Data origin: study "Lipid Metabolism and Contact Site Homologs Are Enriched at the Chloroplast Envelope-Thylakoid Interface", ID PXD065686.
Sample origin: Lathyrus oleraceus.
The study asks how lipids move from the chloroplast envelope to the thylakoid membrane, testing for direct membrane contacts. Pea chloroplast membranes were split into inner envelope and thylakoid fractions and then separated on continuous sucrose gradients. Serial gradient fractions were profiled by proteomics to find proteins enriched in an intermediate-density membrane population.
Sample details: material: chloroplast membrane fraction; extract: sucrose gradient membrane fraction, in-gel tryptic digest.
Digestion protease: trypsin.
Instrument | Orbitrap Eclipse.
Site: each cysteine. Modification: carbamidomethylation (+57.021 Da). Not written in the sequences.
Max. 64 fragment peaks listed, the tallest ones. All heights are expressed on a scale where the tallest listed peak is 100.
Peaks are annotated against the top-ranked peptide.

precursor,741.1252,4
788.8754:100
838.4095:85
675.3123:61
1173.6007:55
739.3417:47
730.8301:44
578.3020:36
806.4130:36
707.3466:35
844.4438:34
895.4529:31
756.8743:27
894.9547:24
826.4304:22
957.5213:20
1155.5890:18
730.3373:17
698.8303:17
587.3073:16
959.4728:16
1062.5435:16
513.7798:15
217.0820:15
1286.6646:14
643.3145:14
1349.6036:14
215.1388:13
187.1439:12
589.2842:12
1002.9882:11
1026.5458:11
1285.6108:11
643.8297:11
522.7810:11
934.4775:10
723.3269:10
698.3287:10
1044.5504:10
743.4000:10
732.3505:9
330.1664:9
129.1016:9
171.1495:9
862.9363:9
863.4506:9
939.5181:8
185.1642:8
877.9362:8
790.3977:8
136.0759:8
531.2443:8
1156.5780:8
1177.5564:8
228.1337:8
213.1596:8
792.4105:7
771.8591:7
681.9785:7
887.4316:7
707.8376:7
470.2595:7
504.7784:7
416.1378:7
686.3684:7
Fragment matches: 578.30 (y(4)), 707.35 (y(5)), 806.41 (y(6)), 934.48 (y(7)), 1062.54 (y(8)), 1177.56 (y(9)), 589.28 (y(9)++), 1349.60 (y(11)), 675.31 (y(11)++), 739.34 (y(12)++), 788.88 (y(13)++), 838.41 (y(14)++), 894.95 (y(15)++), 959.47 (y(16)++), 1002.99 (y(17)++), 215.14 (b(2)), 686.37 (b(6)), 743.40 (b(7)), 844.44 (b(8)), 957.52 (b(9)), 1044.55 (b(10)), 522.78 (b(10)++), 1173.60 (b(11)), 587.31 (b(11)++), 1286.66 (b(12)), 129.10 (y(1)-H2O), 1285.61 (y(11)-CH4SO), 643.31 (y(11)-CH4SO++), 730.34 (y(12)-H2O++), 730.83 (y(12)-NH3++), 756.87 (y(13)-CH4SO++), 826.43 (b(8)-H2O), 939.52 (b(9)-H2O), 470.26 (b(9)-H2O++), 1026.55 (b(10)-H2O), 513.78 (b(10)-H2O++), 1155.59 (b(11)-H2O), 1156.58 (b(11)-NH3), 187.14 (a(2)), 185.16 (int. IV-CO), 213.16 (int. IV), 217.08 (int. SE), 228.13 (int. VQ), 330.17 (int. LSE), 416.14 (int. QGDD), 895.45 (y(15)++ M+1)
Peptide call: LTVKEDGTLSEIVVQGDDQQVEQM[+15.9949]RK 99%
Modified residues: oxidation on M24 | Molecular formula: C123H209N35O47S | Backbone bonds with an ion: 17 of 25 | Species: Pisum sativum | Observed mass: 2960.472 Da